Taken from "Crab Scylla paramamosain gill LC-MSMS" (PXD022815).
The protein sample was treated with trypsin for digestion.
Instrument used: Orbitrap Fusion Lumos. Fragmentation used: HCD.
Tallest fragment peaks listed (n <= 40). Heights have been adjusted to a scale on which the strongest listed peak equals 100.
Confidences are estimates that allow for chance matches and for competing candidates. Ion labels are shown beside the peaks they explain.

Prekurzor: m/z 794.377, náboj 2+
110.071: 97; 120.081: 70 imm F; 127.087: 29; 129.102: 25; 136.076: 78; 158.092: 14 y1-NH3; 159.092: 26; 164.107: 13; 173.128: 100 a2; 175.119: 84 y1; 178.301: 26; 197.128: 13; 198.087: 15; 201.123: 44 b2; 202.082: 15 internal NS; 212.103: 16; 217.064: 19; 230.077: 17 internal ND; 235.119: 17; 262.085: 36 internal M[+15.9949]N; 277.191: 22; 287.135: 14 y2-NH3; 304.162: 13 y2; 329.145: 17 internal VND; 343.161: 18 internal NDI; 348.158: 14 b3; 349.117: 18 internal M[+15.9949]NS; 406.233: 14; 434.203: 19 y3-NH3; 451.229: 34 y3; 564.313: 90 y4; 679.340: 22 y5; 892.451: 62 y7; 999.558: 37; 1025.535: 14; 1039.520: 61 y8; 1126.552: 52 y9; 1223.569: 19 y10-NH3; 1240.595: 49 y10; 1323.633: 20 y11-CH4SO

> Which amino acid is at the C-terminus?
R (arginine).

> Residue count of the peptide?
The peptide is 13 residues long.

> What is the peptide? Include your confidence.
SIM[+15.9949]NSFVNDIFER, 0.99

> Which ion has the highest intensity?
That's a2 at m/z 173.128, in other words the first 2 residues (SI), charge 1+, minus CO.

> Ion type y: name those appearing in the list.
y1, y2, y3, y4, y5, y7, y8, y9 and y10.